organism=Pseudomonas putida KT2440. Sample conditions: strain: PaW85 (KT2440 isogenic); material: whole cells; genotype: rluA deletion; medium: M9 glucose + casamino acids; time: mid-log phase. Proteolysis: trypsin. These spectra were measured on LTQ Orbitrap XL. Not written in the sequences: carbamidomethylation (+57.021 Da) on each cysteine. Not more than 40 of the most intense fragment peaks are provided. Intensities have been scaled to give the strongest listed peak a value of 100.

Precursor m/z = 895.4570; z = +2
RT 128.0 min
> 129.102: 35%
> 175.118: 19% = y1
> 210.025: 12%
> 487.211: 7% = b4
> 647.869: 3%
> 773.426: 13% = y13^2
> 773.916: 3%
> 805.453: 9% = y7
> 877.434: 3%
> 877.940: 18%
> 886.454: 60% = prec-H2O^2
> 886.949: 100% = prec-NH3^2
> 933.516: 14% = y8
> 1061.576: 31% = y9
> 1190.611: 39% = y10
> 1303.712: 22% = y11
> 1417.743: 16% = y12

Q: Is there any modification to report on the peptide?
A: No.

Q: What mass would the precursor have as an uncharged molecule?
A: The value is 1788.899 Da, the product of (m/z − 1.00728) and 2.

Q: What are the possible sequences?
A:
1. EDKNLEQQTTMALIR 0.99

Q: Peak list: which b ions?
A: b4.

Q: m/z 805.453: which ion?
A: Ion: y7. m/z: 805.453. Corresponds to the last 7 residues (TTMALIR), charge 1+.

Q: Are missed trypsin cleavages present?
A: Missed cleavages: 1; C-terminal to K3.

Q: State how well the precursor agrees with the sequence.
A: Since the calculated m/z is 895.4593, the error works out to -2.5 ppm.